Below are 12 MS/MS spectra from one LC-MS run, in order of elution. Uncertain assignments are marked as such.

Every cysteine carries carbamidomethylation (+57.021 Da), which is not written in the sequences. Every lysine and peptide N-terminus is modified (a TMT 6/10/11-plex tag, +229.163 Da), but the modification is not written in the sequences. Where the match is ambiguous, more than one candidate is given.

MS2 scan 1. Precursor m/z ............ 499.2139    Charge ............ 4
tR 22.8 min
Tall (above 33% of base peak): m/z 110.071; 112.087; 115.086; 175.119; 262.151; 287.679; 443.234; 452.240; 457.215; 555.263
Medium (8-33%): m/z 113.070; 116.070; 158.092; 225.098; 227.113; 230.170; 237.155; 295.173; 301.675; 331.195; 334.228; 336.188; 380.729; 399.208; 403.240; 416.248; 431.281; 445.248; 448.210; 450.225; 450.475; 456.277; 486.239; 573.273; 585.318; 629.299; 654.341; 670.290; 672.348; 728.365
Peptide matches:
1. SRES(+79.97)VDS(+79.97)RDSSHSR | 0.50
2. SRES(+79.97)VDSRDS(+79.97)SHSR | 0.35
3. SRES(+79.97)VDSRDSS(+79.97)HSR | 0.10
The fragments leave the site open.
From protein: Thyroid hormone receptor-associated protein 3 (THRAP3, Q9Y2W1)
Assignments (best match): 175.119 (y1), 262.151 (y2), 399.208 (y3), 486.239 (y4), 573.273 (y5), 237.155 (b2²⁺), 301.675 (b3²⁺), 158.092 (y1-NH3), 555.263 (y5-H2O), 670.290 (y6-H2O), 457.215 (y8-H3PO4²⁺), 456.277 (b2-NH3), 585.318 (b3-NH3), 336.188 (b4-H3PO4²⁺), 443.234 (b6-H3PO4²⁺), 225.098 (int SH), 110.071 (imm(H)), 112.087 (imm(R-NH3)), 230.170 (tag ion)

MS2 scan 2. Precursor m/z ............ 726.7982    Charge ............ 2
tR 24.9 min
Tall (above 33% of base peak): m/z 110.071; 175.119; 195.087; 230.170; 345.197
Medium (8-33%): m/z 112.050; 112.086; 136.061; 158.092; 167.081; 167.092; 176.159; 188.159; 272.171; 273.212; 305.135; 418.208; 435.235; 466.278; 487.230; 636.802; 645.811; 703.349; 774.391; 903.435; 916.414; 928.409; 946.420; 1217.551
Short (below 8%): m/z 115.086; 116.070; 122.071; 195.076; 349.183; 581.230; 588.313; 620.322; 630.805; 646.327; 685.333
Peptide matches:
1. DPSSSSS(+79.97)M(+15.99)SSR | 0.35
2. DPSSSS(+79.97)SM(+15.99)SSR | 0.20
3. DPS(+79.97)SSSSM(+15.99)SSR | 0.10
4. DPSSS(+79.97)SSM(+15.99)SSR | 0.10
The fragments leave the site open.
Assignments (best match): 175.119 (y1), 349.183 (y3), 345.197 (b1), 703.349 (b5), 158.092 (y1-NH3), 685.333 (b5-H2O), 112.086 (imm(R-NH3)), 230.170 (tag ion)

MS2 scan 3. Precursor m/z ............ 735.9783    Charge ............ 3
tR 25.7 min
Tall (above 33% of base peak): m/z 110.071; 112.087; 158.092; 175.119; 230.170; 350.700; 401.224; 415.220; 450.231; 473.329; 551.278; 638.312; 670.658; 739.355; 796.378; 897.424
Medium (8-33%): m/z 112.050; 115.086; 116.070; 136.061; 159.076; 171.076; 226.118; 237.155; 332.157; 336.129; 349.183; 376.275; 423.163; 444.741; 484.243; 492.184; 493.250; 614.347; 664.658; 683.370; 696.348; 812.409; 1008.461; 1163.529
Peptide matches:
1. SRTGS(+79.97)ESS(+79.97)QTGTSTTSSR | 0.50
2. SRTGS(+79.97)ES(+79.97)SQTGTSTTSSR | 0.40
The fragments leave the site open.
From protein: Eukaryotic translation initiation factor 4B (EIF4B, P23588)
Assignments (best match): 175.119 (y1), 349.183 (y3), 450.231 (y4), 551.278 (y5), 638.312 (y6), 739.355 (y7), 796.378 (y8), 897.424 (y9), 237.155 (b2²⁺), 158.092 (y1-NH3), 332.157 (y3-NH3), 1008.461 (y10-NH3), 614.347 (b4-NH3), 350.700 (b5-H3PO4²⁺), 415.220 (b6-H3PO4²⁺), 159.076 (int TG), 112.087 (imm(R-NH3)), 230.170 (tag ion)

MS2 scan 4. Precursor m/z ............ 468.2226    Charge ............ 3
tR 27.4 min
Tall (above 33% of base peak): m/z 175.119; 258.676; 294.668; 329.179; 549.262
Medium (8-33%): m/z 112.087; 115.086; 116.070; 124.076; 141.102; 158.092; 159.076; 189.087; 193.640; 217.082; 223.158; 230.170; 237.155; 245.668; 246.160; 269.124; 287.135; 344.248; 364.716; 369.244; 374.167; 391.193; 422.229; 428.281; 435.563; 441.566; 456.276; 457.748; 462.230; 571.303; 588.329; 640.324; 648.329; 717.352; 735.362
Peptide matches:
1. RSDS(+79.97)VSASER | 0.98
From protein: 17S U2 SnRNP complex component HTATSF1 (HTATSF1, O43719)
Order not fixed by the main ion series: S8-E9
Assignments: 175.119 (y1), 391.193 (y3), 462.230 (y4), 549.262 (y5), 648.329 (y6), 193.640 (b1²⁺), 237.155 (b2²⁺), 588.329 (b3), 294.668 (b3²⁺), 158.092 (y1-NH3), 287.135 (y2-NH3), 374.167 (y3-NH3), 717.352 (y7-H3PO4), 456.276 (b2-NH3), 571.303 (b3-NH3), 329.179 (b4-H3PO4²⁺), 422.229 (b6-H3PO4²⁺), 457.748 (b7-H3PO4²⁺), 435.563 (precursor-H3PO4³⁺), 159.076 (int SA), 189.087 (int SE-CO), 217.082 (int SE), 112.087 (imm(R-NH3)), 230.170 (tag ion)

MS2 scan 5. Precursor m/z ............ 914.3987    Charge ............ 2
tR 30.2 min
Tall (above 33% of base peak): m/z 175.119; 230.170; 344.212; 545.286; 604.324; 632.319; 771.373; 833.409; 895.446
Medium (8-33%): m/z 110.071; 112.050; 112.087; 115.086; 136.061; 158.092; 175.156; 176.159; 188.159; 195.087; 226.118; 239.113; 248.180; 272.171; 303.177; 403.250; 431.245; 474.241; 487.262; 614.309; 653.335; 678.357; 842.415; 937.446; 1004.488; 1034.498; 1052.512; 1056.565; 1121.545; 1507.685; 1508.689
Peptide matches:
1. NSNSPPS(+79.97)PSSM(+15.99)NQR | 0.70
2. NSNSPPSPS(+79.97)SM(+15.99)NQR | 0.15
3. NSNSPPSPSS(+79.97)M(+15.99)NQR | 0.10
The fragments leave the site open.
From protein: Interferon regulatory factor 2-binding protein 2 (IRF2BP2, Q7Z5L9)
Assignments (best match): 175.119 (y1), 303.177 (y2), 344.212 (b1), 431.245 (b2), 545.286 (b3), 632.319 (b4), 158.092 (y1-NH3), 771.373 (y7-CH4SO), 614.309 (b4-H2O), 895.446 (b7-H3PO4), 403.250 (a2), 604.324 (a4), 112.087 (imm(R-NH3)), 230.170 (tag ion)

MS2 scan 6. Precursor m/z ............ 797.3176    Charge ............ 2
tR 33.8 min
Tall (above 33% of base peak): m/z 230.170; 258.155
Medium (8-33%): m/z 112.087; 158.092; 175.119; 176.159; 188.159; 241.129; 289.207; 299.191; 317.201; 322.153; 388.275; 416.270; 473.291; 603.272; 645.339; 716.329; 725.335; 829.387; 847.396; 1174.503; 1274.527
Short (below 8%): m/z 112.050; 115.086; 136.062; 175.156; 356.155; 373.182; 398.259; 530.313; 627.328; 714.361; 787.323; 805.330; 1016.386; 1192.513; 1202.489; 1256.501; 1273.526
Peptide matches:
1. SVGGDS(+79.97)DTEDM(+15.99)R | 0.55
2. SVGGDSDT(+79.97)EDM(+15.99)R | 0.45
The fragments leave the site open.
From protein: Protein TASOR (TASOR, Q9UK61)
Assignments (best match): 175.119 (y1), 322.153 (y2), 317.201 (b1), 416.270 (b2), 473.291 (b3), 530.313 (b4), 645.339 (b5), 158.092 (y1-NH3), 258.155 (y2-CH4SO), 373.182 (y3-CH4SO), 603.272 (y5-CH4SO), 398.259 (b2-H2O), 627.328 (b5-H2O), 714.361 (b6-H3PO4), 829.387 (b7-H3PO4), 1174.503 (b10-H3PO4), 289.207 (a1), 388.275 (a2), 112.087 (imm(R-NH3)), 230.170 (tag ion)

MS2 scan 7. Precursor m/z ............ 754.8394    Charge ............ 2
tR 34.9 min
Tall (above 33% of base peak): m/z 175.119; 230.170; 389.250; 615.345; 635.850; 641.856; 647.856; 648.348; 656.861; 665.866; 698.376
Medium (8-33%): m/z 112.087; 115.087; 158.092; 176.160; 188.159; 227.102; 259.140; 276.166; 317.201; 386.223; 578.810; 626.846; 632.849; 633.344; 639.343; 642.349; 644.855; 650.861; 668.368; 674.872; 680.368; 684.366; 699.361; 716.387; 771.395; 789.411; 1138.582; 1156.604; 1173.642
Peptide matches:
1. SS(+79.97)RSS(+79.97)PELTR | 0.70
2. SSRS(+79.97)S(+79.97)PELTR | 0.15
3. S(+79.97)SRSS(+79.97)PELTR | 0.05
The fragments leave the site open.
From protein: Serine/arginine repetitive matrix protein 2 (SRRM2, Q9UQ35)
Assignments (best match): 175.119 (y1), 276.166 (y2), 389.250 (y3), 615.345 (y5), 317.201 (b1), 158.092 (y1-NH3), 259.140 (y2-NH3), 684.366 (y6-H3PO4), 771.395 (y7-H3PO4), 386.223 (b2-H3PO4), 112.087 (imm(R-NH3)), 230.170 (tag ion)

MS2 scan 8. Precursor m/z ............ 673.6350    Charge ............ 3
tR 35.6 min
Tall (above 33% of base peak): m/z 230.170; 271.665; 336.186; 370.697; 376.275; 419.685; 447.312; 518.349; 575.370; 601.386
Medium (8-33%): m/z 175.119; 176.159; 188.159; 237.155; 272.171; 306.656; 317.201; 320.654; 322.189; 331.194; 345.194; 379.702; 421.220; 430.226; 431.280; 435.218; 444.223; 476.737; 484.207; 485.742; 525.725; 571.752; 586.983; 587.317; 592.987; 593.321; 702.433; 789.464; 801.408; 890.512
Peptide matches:
1. SRS(+79.97)ES(+79.97)ETSTM(+15.99)AAK | 0.55
2. SRS(+79.97)ESETS(+79.97)TM(+15.99)AAK | 0.20
3. SRS(+79.97)ESET(+79.97)STM(+15.99)AAK | 0.15
4. SRS(+79.97)ESETST(+79.97)M(+15.99)AAK | 0.10
The fragments leave the site open.
From protein: Protein ARK2N (ARK2N, Q96B23)
Assignments (best match): 376.275 (y1), 447.312 (y2), 518.349 (y3), 317.201 (b1), 237.155 (b2²⁺), 320.654 (b3²⁺), 601.386 (y4-CH4SO), 702.433 (y5-CH4SO), 789.464 (y6-CH4SO), 890.512 (y7-CH4SO), 271.665 (b3-H3PO4²⁺), 336.186 (b4-H3PO4²⁺), 419.685 (b5-H3PO4²⁺), 484.207 (b6-H3PO4²⁺), 230.170 (tag ion)

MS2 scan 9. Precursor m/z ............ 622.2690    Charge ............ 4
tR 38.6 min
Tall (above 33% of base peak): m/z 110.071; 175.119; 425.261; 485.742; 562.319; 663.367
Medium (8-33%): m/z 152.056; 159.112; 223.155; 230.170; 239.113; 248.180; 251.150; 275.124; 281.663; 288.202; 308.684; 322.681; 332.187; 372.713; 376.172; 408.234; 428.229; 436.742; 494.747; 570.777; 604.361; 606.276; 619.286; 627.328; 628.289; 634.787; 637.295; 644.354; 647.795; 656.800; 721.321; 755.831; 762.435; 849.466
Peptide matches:
1. REEQT(+79.97)DTS(+79.97)DGESVTHHIR | 0.45
2. REEQT(+79.97)DTSDGES(+79.97)VTHHIR | 0.25
3. REEQT(+79.97)DT(+79.97)SDGESVTHHIR | 0.20
The fragments leave the site open.
From protein: Guanine nucleotide-binding protein-like 1 (GNL1, P36915)
Assignments (best match): 175.119 (y1), 288.202 (y2), 425.261 (y3), 562.319 (y4), 281.663 (y4²⁺), 663.367 (y5), 332.187 (y5²⁺), 762.435 (y6), 849.466 (y7), 644.354 (b3), 322.681 (b3²⁺), 408.234 (y3-NH3), 372.713 (y6-H2O²⁺), 627.328 (b3-NH3), 428.229 (b5-H3PO4²⁺), 485.742 (b6-H3PO4²⁺), 223.155 (int HI-CO), 239.113 (int TH), 251.150 (int HI), 275.124 (int HH), 376.172 (int THH), 110.071 (imm(H)), 230.170 (tag ion)

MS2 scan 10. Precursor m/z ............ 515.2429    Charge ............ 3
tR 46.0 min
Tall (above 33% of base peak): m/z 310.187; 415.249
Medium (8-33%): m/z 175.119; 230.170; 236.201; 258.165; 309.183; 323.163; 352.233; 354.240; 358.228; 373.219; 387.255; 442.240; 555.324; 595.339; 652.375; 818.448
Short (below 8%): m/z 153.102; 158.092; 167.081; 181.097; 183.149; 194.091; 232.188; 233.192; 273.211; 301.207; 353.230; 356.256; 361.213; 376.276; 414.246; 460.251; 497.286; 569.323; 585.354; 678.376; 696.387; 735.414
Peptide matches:
1. AGGPTT(+79.97)PLS(+79.97)PTR | 0.65
2. AGGPT(+79.97)TPLS(+79.97)PTR | 0.35
The fragments leave the site open.
From protein: Lamin-B1 (LMNB1, P20700)
Assignments (best match): 175.119 (y1), 373.219 (y3), 301.207 (b1), 358.228 (b2), 415.249 (b3), 158.092 (y1-NH3), 442.240 (y4-H3PO4), 555.324 (y5-H3PO4), 652.375 (y6-H3PO4), 595.339 (b5-H2O), 696.387 (b6-H3PO4), 273.211 (a1), 387.255 (a3), 230.170 (tag ion)

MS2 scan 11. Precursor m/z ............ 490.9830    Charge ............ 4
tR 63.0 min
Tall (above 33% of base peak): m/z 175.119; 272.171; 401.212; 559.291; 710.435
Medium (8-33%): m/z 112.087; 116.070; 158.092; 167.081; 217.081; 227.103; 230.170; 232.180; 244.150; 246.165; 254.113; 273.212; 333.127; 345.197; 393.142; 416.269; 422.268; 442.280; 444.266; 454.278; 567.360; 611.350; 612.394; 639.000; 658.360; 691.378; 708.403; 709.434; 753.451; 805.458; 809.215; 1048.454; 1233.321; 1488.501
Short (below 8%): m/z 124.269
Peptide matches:
1. DVDVSEDS(+79.97)PPPLPER | 0.80
2. DVDVS(+79.97)EDSPPPLPER | 0.15
The fragments leave the site open.
From protein: Tyrosine-protein phosphatase non-receptor type 12 (PTPN12, Q05209)
Assignments (best match): 175.119 (y1), 401.212 (y3), 611.350 (y5), 708.403 (y6), 805.458 (y7), 345.197 (b1), 444.266 (b2), 559.291 (b3), 658.360 (b4), 158.092 (y1-NH3), 691.378 (y6-NH3), 416.269 (a2), 217.081 (int SE), 227.103 (int PE), 112.087 (imm(R-NH3)), 230.170 (tag ion)

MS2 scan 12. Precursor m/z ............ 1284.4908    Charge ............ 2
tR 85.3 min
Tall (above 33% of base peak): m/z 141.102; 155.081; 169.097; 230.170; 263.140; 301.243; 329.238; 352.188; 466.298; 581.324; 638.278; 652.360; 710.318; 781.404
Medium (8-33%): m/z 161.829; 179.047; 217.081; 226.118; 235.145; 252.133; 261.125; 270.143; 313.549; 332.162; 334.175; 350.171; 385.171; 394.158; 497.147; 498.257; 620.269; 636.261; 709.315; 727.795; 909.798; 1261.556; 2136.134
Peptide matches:
1. VHDAESS(+79.97)DEDGYDWGPAT(+79.97)DL | 0.35
2. VHDAES(+79.97)SDEDGYDWGPAT(+79.97)DL | 0.30
3. VHDAESSDEDGY(+79.97)DWGPAT(+79.97)DL | 0.10
4. VHDAESS(+79.97)DEDGY(+79.97)DWGPATDL | 0.05
The fragments leave the site open.
Assignments (best match): 329.238 (b1), 466.298 (b2), 581.324 (b3), 652.360 (b4), 781.404 (b5), 498.257 (y5-H3PO4), 301.243 (a1), 226.118 (int GPA), 230.170 (tag ion)

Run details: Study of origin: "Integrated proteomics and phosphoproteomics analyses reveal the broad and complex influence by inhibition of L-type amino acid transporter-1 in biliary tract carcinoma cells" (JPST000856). The sample originates from Homo sapiens. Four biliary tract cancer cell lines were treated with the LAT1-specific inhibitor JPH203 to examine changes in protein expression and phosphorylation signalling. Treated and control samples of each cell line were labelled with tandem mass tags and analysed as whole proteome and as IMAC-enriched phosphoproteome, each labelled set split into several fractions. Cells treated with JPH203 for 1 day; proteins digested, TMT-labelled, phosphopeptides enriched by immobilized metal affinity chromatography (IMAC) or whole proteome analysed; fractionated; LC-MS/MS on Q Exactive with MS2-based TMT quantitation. Sample details: strain: KKU-100; material: biliary tract cancer cells; extract: IMAC phosphopeptide enrichment. Digestion was done with trypsin. MS/MS acquired on Q Exactive.